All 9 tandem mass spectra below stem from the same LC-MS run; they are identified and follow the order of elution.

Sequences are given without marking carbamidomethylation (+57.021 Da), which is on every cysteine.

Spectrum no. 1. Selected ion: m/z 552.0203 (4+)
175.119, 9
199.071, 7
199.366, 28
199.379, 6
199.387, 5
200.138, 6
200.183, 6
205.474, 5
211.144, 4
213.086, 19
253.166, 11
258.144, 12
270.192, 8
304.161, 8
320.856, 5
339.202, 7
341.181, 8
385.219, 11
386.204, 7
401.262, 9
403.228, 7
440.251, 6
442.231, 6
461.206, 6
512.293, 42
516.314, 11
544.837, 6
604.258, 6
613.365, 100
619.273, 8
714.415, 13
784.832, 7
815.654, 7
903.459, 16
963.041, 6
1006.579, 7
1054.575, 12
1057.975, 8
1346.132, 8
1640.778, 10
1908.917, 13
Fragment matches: y3 +QQK at 403.228 | y4 +L at 516.314 | y5 +P at 613.365 | y6 +T at 714.415 | y9 +PDK at 1054.575 | b2 +IR at 270.192 | b4 +NQ at 512.293 | b7 2+ +M(ox)M(ox)D at 461.206 | y2-NH3 at 258.144 | y3-H2O at 385.219 | y3-NH3 at 386.204 | b2-NH3 at 253.166 | int(PL) at 211.144 | int(PD) at 213.086 | int(PLQ) at 339.202 | int(PDK) at 341.181 | int(TPLQ) at 440.251 | int(PDKT) at 442.231
First choice: IRNQM(ox)M(ox)DTEPDKTPLQQK (confidence 90%)
Precursor error: -2.0 ppm
Explained intensity: 60%
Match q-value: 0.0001
Stretches of unproven order: I1-R2, N3-Q4, M5-D7, T8-E9, P10-K12, Q16-K18

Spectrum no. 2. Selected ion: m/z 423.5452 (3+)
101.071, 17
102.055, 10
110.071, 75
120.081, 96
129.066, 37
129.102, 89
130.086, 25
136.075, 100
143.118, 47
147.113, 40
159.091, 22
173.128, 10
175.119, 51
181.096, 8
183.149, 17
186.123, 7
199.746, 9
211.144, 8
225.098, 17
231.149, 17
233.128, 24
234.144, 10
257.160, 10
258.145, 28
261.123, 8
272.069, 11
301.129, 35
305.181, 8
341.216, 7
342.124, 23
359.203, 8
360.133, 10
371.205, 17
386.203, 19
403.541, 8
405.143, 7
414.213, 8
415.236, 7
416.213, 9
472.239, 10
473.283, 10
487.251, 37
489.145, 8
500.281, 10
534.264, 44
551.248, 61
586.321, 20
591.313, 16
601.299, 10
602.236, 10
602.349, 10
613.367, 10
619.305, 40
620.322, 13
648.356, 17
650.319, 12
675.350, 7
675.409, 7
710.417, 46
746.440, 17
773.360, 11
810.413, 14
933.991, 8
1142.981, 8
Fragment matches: y1 +K at 147.113 | y4 +M(ox)EQ at 551.248 | y5 +V at 650.319 | b4 at 472.239 | b5 +F at 619.305 | y1-H2O at 129.102 | y1-NH3 at 130.086 | y2-H2O at 257.160 | y2-NH3 at 258.145 | y3-H2O at 386.203 | y4-CH4SO at 487.251 | y5-CH4SO at 586.321 | b2-NH3 at 211.144 | b5-H2O at 601.299 | a5 at 591.313 | int(M(ox)EQ) at 405.143 | Q immonium at 101.071 | E immonium at 102.055 | F immonium at 120.081
First choice: KVDEFVM(ox)EQK (confidence 90%)
Precursor error: +1.5 ppm
Explained intensity: 39%
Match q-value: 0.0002
Stretches of unproven order: K1-E4, M7-Q9

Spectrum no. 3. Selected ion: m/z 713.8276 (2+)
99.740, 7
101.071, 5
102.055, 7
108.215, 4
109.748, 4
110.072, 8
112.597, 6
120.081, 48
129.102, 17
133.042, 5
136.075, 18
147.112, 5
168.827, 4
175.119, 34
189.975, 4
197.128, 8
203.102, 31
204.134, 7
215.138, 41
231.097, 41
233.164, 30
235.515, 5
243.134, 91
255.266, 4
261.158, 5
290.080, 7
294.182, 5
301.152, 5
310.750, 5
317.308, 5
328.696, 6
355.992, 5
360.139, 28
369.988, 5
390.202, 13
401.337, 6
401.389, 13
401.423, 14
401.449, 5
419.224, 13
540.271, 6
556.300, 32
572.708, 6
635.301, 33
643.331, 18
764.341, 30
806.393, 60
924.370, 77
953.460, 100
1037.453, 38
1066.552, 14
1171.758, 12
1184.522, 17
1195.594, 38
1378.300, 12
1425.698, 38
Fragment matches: y1 +K at 147.112 | y2 +G at 204.134 | y4 +TN at 419.224 | y6 +TD at 635.301 | y7 +E at 764.341 | y8 +C at 924.370 | y9 +L at 1037.453 | y10 +F at 1184.522 | b2 +LE at 243.134 | b3 +F at 390.202 | y1-H2O at 129.102 | y3-NH3 at 301.152 | a2 at 215.138 | E immonium at 102.055 | F immonium at 120.081 | C(cam) immonium at 133.042
First choice: LEFLCETDTNGK (confidence 99%)
Precursor error: -2.8 ppm
Explained intensity: 40%
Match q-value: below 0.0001
Stretches of unproven order: L1-E2, T7-D8, T9-N10
Further peaks fit a co-eluting peptide: TEEIFYSPHFR/2 at m/z 713.34, with y1 at 175.119 | b2 at 231.097 | b3 at 360.139 | y4 at 556.300 | y5 at 643.331 | y6 at 806.393 | y7 at 953.460 | y8 at 1066.552 | y9 at 1195.594

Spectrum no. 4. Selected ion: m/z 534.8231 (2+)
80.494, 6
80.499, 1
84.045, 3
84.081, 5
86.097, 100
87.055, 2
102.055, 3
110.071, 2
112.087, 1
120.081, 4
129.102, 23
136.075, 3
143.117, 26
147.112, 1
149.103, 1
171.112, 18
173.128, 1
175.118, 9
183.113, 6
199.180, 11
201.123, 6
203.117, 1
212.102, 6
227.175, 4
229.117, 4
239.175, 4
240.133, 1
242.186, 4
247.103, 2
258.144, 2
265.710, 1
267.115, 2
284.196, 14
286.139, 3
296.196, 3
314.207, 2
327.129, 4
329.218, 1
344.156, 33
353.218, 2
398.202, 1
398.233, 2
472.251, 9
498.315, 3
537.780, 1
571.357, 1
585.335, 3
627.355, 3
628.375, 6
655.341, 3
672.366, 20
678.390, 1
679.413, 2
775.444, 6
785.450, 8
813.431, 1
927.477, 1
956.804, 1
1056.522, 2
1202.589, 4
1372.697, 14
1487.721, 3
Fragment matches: y2 +NN at 247.103 | y3 +P at 344.156 | y4 +K at 472.251 | y5 +L at 585.335 | y6 +S at 672.366 | y7 +L at 785.450 | b2 +GI at 171.112 | b3 +L at 284.196 | y3-NH3 at 327.129 | y6-NH3 at 655.341 | a2 at 143.117 | int(LS-CO) at 173.128 | int(LS-H2O) at 183.113 | int(IL-CO) at 199.180 | int(LS) at 201.123 | int(PN) at 212.102 | int(IL) at 227.175 | int(LK) at 242.186 | int(LLS-H2O) at 296.196 | int(LLS) at 314.207 | int(SLK) at 329.218 | K-NH3 immonium at 84.081 | L/I immonium at 86.097 | N immonium at 87.055
First choice: GILLSLKPNN (confidence 99%)
Precursor error: -2.1 ppm
Explained intensity: 69%
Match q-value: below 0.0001
Stretches of unproven order: G1-I2
Further peaks fit a co-eluting peptide: LDGIEENWEALRR/3 at m/z 534.27, with y1 at 175.118 | b2 at 229.117 | b3 at 286.139 | y9 at 1202.589 | y11 at 1372.697 | y12 at 1487.721

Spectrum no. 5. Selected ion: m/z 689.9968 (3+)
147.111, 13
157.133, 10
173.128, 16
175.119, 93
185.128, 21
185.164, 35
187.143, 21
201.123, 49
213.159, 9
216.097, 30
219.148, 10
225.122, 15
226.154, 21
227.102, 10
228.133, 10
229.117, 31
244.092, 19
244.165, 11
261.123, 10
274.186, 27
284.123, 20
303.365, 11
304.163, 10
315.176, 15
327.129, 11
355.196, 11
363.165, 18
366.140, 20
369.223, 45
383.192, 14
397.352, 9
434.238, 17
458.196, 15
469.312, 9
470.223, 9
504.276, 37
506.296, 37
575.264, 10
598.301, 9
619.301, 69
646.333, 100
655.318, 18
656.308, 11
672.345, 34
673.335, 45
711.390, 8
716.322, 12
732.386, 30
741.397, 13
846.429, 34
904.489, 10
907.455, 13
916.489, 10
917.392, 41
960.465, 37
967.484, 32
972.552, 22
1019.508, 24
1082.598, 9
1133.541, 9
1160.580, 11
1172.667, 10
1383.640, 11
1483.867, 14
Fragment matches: y1 +R at 175.119 | y2 +V at 274.186 | y4 +TE at 504.276 | y5 +D at 619.301 | y6 +L at 732.386 | y7 +N at 846.429 | y8 +N at 960.465 | y10 +SL at 1160.580 | b2 +LN at 228.133
First choice: LNEDTSTFSLNNLDTEVR (confidence 99%)
Precursor error: -3.4 ppm
Explained intensity: 25%
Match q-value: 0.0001
Stretches of unproven order: L1-N2, E3-F8, S9-L10, T15-E16

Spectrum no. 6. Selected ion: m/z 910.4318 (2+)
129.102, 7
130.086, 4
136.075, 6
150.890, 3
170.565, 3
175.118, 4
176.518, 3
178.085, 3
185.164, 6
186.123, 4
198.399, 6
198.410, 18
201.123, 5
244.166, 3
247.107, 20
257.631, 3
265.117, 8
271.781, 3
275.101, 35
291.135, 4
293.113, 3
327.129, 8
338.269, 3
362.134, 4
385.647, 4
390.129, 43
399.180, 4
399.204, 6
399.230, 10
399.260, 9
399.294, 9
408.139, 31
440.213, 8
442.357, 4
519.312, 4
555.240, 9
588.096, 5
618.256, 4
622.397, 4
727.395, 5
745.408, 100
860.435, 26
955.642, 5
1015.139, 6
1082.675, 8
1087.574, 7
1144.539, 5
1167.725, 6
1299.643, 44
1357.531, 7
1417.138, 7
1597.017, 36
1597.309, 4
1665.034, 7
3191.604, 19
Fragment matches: y5 at 519.312 | y7 +PE at 745.408 | y8 +D at 860.435 | y12 at 1299.643 | b2 +EY at 293.113 | b3 +D at 408.139 | y1-H2O at 129.102 | y1-NH3 at 130.086 | y2-NH3 at 201.123 | y7-H2O at 727.395 | b2-H2O at 275.101 | b3-H2O at 390.129 | a2 at 265.117 | int(PDN) at 327.129 | int(IPDN) at 440.213 | int(PDNID) at 555.240 | Y immonium at 136.075
First choice: EYDIPDNIDPESLTAK (confidence 90%)
Precursor error: -1.8 ppm
Explained intensity: 57%
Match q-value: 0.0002
Stretches of unproven order: E1-Y2, P5-I8, P10-E11, S12-K16

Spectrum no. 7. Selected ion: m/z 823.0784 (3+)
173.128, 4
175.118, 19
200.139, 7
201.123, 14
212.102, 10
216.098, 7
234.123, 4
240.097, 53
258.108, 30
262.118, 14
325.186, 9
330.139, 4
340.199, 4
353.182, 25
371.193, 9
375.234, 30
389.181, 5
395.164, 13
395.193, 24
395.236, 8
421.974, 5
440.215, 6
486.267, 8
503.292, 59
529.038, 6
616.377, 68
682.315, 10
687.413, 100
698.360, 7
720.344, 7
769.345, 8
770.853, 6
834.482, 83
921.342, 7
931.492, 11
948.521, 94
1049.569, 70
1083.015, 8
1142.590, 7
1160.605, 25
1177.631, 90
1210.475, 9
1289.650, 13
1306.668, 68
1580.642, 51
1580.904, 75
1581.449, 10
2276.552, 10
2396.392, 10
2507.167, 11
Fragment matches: y1 +R at 175.118 | y3 +TV at 375.234 | y4 +Q at 503.292 | y5 +I at 616.377 | y6 +A at 687.413 | y7 +F at 834.482 | y8 +N at 948.521 | y9 +T at 1049.569 | y10 +Q at 1177.631 | y11 +E at 1306.668 | b2 +EQ at 258.108 | b3 +L at 371.193 | y4-NH3 at 486.267 | y8-NH3 at 931.492 | y10-NH3 at 1160.605 | y11-NH3 at 1289.650 | b2-H2O at 240.097 | b3-H2O at 353.182 | b4-H2O at 440.215 | b6-H2O at 682.315 | b7-H2O at 769.345 | int(LS-CO) at 173.128 | int(LS) at 201.123 | int(QS) at 216.098 | int(FN-CO) at 234.123 | int(FN) at 262.118 | int(SNQ) at 330.139
First choice: EQLSNQSFNIEQTNFAIQTVR (confidence 99%)
Precursor error: -0.2 ppm
Explained intensity: 75%
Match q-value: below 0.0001
Stretches of unproven order: E1-Q2, S4-I10, T19-V20

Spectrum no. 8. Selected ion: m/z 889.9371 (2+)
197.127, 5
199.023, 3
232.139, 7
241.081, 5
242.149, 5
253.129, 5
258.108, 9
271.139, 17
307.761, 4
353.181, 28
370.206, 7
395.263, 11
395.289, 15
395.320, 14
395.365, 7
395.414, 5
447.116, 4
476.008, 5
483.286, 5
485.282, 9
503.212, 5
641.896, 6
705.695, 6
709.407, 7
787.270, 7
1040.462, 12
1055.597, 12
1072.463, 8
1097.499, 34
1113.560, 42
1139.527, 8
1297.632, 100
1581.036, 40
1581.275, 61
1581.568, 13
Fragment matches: y2 +GR at 232.139 | y6 at 709.407 | y9 +PFC at 1113.560 | y11 +PS at 1297.632 | b3 +(pyro)-QLQ at 353.181 | a2 at 197.127
First choice: (pyro)-QLQEPSPFCNIHLGR (confidence 90%)
Precursor error: +1.5 ppm
Explained intensity: 36%
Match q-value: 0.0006
Stretches of unproven order: Q1-Q3, P5-S6, P7-C9, N10-L13, G14-R15

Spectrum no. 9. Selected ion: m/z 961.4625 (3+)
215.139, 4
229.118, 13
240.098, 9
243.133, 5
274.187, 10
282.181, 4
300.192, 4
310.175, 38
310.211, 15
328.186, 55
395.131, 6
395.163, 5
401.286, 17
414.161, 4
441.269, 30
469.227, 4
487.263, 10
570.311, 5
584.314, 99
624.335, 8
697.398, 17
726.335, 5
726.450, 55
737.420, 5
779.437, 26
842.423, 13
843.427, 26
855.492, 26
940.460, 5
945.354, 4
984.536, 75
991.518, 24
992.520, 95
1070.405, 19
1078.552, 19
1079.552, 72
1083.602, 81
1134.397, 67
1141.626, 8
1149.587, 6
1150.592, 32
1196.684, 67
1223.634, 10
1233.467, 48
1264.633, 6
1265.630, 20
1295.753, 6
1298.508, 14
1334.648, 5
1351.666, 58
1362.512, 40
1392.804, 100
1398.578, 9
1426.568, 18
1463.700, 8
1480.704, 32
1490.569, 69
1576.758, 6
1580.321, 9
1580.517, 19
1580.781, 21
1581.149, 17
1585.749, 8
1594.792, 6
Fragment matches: y3 +LIR at 401.286 | y6 +PLD at 726.450 | y7 +E at 855.492 | y8 +E at 984.536 | y9 +V at 1083.602 | y10 +L at 1196.684 | y11 +V at 1295.753 | y12 +P at 1392.804 | b9 at 1134.397 | b10 +V at 1233.467 | b11 +E at 1362.512 | b12 +Q at 1490.569 | b9-CH4SO at 1070.405 | b11-CH4SO at 1298.508 | b12-CH4SO at 1426.568 | int(VE) at 229.118 | int(PVL) at 310.211 | int(VLVE) at 441.269 | int(EEPL) at 469.227
First choice: (ac)-M(ox)EGNREDEDVEQPVLVEEPLDLIR (confidence 90%)
Precursor error: +0.2 ppm
Explained intensity: 47%
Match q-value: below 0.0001
Stretches of unproven order: M1-D9, P19-D21, L22-R24

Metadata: The sample analysed here came from Schistosoma mansoni. Sample details: material: esophageal fragment of adult worm; time: adult, 45 days after mouse infection. Protein digestion was performed with trypsin. Spectra were acquired on Q Exactive HF.